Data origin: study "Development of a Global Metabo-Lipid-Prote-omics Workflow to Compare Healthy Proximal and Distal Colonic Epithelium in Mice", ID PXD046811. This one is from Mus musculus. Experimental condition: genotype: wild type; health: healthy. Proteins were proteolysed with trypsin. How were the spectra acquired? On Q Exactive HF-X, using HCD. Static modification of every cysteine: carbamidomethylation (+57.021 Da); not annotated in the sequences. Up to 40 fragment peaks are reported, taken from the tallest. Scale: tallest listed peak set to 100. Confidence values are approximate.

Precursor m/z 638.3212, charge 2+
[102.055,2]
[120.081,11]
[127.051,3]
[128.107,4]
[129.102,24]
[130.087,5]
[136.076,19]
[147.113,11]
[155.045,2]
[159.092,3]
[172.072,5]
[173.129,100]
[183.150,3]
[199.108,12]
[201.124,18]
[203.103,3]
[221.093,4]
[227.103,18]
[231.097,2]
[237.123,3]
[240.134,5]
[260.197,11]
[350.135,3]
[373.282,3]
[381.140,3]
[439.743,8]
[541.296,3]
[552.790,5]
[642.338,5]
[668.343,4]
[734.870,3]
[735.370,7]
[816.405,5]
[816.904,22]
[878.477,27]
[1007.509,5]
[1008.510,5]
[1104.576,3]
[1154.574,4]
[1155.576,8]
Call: GNPEPIFSWTK
Confidence: 0.99
Could also be: none close
Elemental formula: C60H86N14O17; Calculated mass: 1274.6295 Da; Mass error: -1.3 ppm; Bonds covered: 4 of 10; Taxon: Mus musculus; Residues whose order the peaks leave open: G1-N2, P3-E4, P5-I6, F7-T10
Identified fragments: {"imm(E)": 102.055, "imm(F)": 120.081, "y1-H2O": 129.102, "y1-NH3": 130.087, "y1": 147.113, "b2-NH3": 155.045, "imm(W)": 159.092, "b2": 172.072, "b4-NH3": 381.140, "y7 2+": 439.743, "y9 2+": 552.790, "y5": 668.343, "y7": 878.477, "y9": 1104.576}